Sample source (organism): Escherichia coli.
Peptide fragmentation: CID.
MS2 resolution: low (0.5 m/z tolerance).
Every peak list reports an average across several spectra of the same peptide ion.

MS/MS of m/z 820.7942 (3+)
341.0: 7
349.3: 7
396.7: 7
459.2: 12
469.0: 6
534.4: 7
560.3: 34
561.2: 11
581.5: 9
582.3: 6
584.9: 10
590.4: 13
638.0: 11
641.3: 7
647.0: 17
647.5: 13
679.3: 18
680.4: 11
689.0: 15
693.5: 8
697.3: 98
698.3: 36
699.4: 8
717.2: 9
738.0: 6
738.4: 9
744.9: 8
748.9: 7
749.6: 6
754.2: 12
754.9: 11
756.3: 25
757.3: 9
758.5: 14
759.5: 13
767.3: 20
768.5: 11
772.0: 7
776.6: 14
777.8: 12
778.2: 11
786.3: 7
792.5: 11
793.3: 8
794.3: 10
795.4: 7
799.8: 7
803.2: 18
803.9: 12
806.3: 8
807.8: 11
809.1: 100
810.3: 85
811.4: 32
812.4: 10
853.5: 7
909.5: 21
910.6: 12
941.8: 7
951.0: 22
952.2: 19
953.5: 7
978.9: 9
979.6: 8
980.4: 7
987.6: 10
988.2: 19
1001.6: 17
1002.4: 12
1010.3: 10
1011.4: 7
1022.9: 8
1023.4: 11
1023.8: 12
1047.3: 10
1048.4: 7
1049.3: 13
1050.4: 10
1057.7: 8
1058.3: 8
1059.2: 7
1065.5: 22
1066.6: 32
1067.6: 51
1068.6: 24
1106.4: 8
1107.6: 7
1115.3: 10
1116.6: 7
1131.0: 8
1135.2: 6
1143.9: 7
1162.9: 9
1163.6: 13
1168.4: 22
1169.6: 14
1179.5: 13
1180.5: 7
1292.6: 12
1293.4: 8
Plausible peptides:
  EAQSALRPVINLTGTVLHTNLGR	very strong, 99%
Modified residues: none
Molecular formula: C106H182N34O33
Calculated mass: 2459.3609 Da
Intensity explained: 42%
Backbone bonds with an ion: 15 of 22
Protein: L-seryl-tRNA(Sec) selenium transferase (selA, P0A821)
Organism: Escherichia coli
Residues whose order the peaks leave open: E1-Q3, L6-R7, P8-V9, V16-L17, N20-L21, G22-R23
Assigned peaks: 459.2 is y4; 560.3 is y5; 697.3 is y6; 349.3 is y6^2+; 909.5 is y8; 1010.3 is y9; 1067.6 is y10; 534.4 is y10^2+; 1168.4 is y11; 584.9 is y11^2+; 641.3 is y12^2+; 754.9 is y14^2+; 987.6 is y18^2+; 1023.4 is y19^2+; 1066.6 is y20^2+; 756.3 is b7; 1065.5 is b10; 1179.5 is b11; 590.4 is b11^2+; 1292.6 is b12; 647.0 is b12^2+; 776.6 is b15^2+; 951.0 is b18^2+; 1001.6 is b19^2+; 1115.3 is b21^2+; 679.3 is y6-18; 561.2 is y5 iso1; 757.3 is b7 iso1; 910.6 is y8 iso1; 1011.4 is y9 iso1; 1068.6 is y10 iso1; 1169.6 is y11 iso1; 1180.5 is b11 iso1; 1293.4 is b12 iso1